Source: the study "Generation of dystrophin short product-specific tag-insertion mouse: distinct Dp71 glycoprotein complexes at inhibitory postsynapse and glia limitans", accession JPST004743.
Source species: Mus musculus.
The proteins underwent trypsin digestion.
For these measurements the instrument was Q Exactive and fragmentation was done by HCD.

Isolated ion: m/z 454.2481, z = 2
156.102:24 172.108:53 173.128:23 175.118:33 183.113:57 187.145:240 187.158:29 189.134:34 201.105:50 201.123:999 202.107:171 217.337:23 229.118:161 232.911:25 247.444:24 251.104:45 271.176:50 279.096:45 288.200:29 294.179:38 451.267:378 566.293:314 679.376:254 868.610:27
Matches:
1. DLIDYVR[+14.0157]: 90%
Error: +0.6 ppm
Explained intensity: 76%
Backbone bonds with an ion: 5 of 6
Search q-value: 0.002
Protein: Nucleolar protein 16 (Nop16, Q9CPT5)
Position in protein: 114-120
Taxon: Mus musculus
Ions assigned: 201.123 a2 | 451.267 y3 | 566.293 y4 | 679.376 y5 | 229.118 b2 | 172.108 y1-NH3 | 271.176 y2-NH3 | 251.104 internal DY-CO | 279.096 internal DY | 189.134 y1 | 288.200 y2